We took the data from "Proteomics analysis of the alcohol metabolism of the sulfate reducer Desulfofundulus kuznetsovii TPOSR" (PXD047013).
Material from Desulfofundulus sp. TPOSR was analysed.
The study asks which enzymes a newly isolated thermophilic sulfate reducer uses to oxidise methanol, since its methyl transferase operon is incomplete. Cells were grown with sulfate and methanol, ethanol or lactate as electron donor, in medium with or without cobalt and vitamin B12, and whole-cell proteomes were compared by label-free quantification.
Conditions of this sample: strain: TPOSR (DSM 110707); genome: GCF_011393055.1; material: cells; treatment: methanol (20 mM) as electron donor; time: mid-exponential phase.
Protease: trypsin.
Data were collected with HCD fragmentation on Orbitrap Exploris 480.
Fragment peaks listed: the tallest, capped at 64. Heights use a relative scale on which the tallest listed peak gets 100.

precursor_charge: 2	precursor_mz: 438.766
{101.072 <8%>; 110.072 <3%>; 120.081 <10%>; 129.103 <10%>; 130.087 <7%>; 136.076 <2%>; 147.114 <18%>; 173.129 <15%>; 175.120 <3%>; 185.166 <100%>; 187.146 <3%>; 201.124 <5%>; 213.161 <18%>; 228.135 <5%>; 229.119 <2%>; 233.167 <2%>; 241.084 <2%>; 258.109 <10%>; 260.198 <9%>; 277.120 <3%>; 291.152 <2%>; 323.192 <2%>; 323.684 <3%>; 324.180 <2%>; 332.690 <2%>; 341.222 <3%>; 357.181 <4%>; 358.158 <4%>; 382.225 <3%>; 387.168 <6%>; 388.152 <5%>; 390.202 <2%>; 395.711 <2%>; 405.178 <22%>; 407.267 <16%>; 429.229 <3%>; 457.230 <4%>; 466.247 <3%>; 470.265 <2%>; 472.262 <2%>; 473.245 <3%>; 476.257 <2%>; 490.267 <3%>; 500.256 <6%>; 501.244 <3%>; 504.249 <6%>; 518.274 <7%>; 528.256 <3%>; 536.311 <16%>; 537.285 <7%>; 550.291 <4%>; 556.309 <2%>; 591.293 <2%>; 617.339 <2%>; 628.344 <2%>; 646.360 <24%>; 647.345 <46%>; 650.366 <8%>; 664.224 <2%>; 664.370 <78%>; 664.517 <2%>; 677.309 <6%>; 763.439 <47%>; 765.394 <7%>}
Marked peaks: 147.114 is y_1 +K, 260.198 is y_2 +I, 407.267 is y_3 +F, 536.311 is y_4 +E, 664.370 is y_5 +Q, 332.690 is y_5²⁺, 763.439 is y_6 +V, 382.225 is y_6²⁺, 213.161 is b_2 +LV, 341.222 is b_3 +Q, 470.265 is b_4 +E, 617.339 is b_5 +F, 129.103 is y_1-H2O, 130.087 is y_1-NH3, 646.360 is y_5-H2O, 647.345 is y_5-NH3, 323.684 is y_5-H2O²⁺, 324.180 is y_5-NH3²⁺, 185.166 is a_2, 228.135 is int VQ, 258.109 is int QE, 277.120 is int EF, 357.181 is int VQE, 387.168 is int QEF-H2O, 390.202 is int EFI, 405.178 is int QEF, 504.249 is int VQEF, 101.072 is immonium Q, 120.081 is immonium F
Assignment: LVQEFIK
Probability: 99%
Formula: C42H69N9O11
Intensity explained: 78%
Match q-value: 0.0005
Residues whose order the peaks leave open: none